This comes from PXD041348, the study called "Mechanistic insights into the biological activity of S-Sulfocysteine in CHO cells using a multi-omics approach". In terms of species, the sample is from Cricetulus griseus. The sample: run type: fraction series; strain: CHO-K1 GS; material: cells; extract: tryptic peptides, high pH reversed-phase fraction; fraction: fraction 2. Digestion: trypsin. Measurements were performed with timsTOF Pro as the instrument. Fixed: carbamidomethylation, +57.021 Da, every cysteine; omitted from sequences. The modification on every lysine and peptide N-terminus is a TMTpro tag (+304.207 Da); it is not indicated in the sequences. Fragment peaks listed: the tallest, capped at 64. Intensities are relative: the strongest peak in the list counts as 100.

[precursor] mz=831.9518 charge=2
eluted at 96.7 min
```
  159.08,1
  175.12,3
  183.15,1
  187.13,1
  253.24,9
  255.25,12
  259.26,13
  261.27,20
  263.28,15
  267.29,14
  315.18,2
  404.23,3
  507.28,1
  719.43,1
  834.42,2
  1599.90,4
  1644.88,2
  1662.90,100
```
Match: SDVLQSPLDSAAR, highly likely, 90%
Modified residues: only the fixed ones; Calculated monoisotopic mass: 1661.8909 Da; Share of listed intensity explained: 53%; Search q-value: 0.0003; Residues the ladder does not order: S1-D2, V3-L4, Q5-D9, S10-A12
Annotated peaks: precursor (1662.90), y1 (175.12), y4 (404.23), b4 (719.43), b2 (507.28)